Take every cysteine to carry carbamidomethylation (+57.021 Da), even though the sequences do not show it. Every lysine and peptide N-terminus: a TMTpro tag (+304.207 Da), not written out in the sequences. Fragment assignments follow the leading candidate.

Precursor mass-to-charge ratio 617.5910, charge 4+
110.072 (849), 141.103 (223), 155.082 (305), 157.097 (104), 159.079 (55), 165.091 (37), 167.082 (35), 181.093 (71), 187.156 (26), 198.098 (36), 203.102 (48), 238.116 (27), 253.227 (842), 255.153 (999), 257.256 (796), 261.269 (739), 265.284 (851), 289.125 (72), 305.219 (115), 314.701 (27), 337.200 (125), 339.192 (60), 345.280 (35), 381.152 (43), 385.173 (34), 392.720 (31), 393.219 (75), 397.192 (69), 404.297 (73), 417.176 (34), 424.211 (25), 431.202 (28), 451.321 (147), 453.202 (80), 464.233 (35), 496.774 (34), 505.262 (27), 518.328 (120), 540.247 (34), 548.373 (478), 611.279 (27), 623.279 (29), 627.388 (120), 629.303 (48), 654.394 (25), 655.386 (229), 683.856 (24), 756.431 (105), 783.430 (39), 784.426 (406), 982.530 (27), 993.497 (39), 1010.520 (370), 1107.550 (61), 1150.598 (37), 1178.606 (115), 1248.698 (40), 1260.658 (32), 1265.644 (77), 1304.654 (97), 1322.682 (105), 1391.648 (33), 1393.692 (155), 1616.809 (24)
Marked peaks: y1 +K 451.321, y2 +P 548.373, b2 +VN 518.328, b3 +H 655.386, b4 +E 784.426, b4^2 392.720, b6 +PE 1010.520, b8 +PA 1178.606, b9 +S 1265.644, b10 +G 1322.682, b11 +A 1393.692, b6-17 993.497, b10-18 1304.654, b14-18 1616.809, a3 627.388, a4 756.431, a6 982.530, internal NHE 381.152, internal EPAS 385.173, Imm-H 110.072
Likeliest peptide: VNHEPEPASGASPGATIPK
Match probability: 99%
Mods: only the fixed ones; Precursor error: -0.6 ppm; Bond coverage: 10 of 18; Measured neutral mass: 2466.335 Da; Residues the ladder does not order: V1-N2, P5-E6, P7-A8, S12-I17

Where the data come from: Taxon: Cricetulus griseus. Experimental condition: run type: fraction series; strain: CHO-K1 GS; material: cells; extract: tryptic peptides, high pH reversed-phase fraction; fraction: fraction 2. The protein sample was treated with trypsin for digestion. These spectra were measured on timsTOF Pro.